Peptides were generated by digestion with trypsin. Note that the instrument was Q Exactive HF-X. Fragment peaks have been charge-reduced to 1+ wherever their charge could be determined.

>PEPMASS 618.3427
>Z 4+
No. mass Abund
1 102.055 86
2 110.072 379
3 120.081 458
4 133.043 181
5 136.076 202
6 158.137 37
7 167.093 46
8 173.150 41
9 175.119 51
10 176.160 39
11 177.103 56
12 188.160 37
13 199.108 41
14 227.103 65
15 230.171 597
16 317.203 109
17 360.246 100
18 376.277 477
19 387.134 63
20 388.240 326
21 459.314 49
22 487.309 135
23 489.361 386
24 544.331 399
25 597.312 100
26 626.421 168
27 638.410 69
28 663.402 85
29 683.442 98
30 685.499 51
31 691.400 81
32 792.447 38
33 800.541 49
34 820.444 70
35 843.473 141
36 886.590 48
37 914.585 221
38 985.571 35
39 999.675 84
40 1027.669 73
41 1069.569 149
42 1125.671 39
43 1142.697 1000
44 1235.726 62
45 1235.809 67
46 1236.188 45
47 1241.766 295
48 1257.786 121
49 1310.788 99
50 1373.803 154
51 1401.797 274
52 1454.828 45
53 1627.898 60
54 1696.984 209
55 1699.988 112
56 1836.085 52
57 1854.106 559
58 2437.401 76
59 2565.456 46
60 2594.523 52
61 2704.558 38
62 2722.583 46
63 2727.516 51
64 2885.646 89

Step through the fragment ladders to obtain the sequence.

Neutral precursor mass: 2469.342 Da, from m/z 618.3427 at charge 4+.

y series | from C-terminus | start H2O + H+ (19.018):
y1 376.277: +357.259 = K(+229.16)
y2 489.361: +113.084 = L/I
y3 626.421: +137.060 = H
y4 683.442: +57.021 = G
y5 843.473: +160.031 = C(+57.02)
y7 1069.569: +226.096 = a gap (could be E + P, in either order)
MH+ exceeds the last y ion by 1400.78, corresponding to a stretch of undetermined residues

We read the b series from the N-terminus, starting from a proton (1.007):
b(n) 800.541: +799.534 = a stretch of undetermined residues
b(n) 914.585: +114.044 = N
b(n) 1027.669: +113.084 = L/I
b(n) 1142.697: +115.028 = D
b(n) 1241.766: +99.069 = V
b(n) 1401.797: +160.031 = C(+57.02)
b(n) 1627.898: +226.101 = a gap (could be E + P, in either order)

That gives <gap 799.534>NLDVC[Carbamidomethyl]<gap 226.101>C[Carbamidomethyl]GHLK[TMT6plex]; these steps do not settle the rest. Mass does not tell L from I, so L stands for either.

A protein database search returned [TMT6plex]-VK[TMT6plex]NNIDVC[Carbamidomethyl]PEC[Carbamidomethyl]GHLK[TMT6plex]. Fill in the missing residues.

The gap of 799.534 is [TMT6plex]-VK[TMT6plex]N, calculated 799.532.
The gap of 226.101 is PE, calculated 226.095.
Total: 2469.344 Da calculated, 2469.342 Da from the precursor.

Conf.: 99%
Annotation:
b_6+: 1142.697
intact tag: 230.171
y_1+: 376.277
y_2+: 489.361
H immonium: 110.072
b_7+: 1241.766
b_8+: 1401.797
b_4+: 914.585
C(cam) immonium: 133.043
y_3+: 626.421
a_8+: 1373.803
y_7+: 1069.569
y_5+: 843.473
y_4+: 683.442
E immonium: 102.055
a_5+: 999.675
b_5+: 1027.669
internal PE: 227.103
internal C[Carbamidomethyl]PE: 387.134
b_10+: 1627.898
b_3+: 800.541
a_4+: 886.590
internal PE-CO: 199.108
b_6-NH3+: 1125.671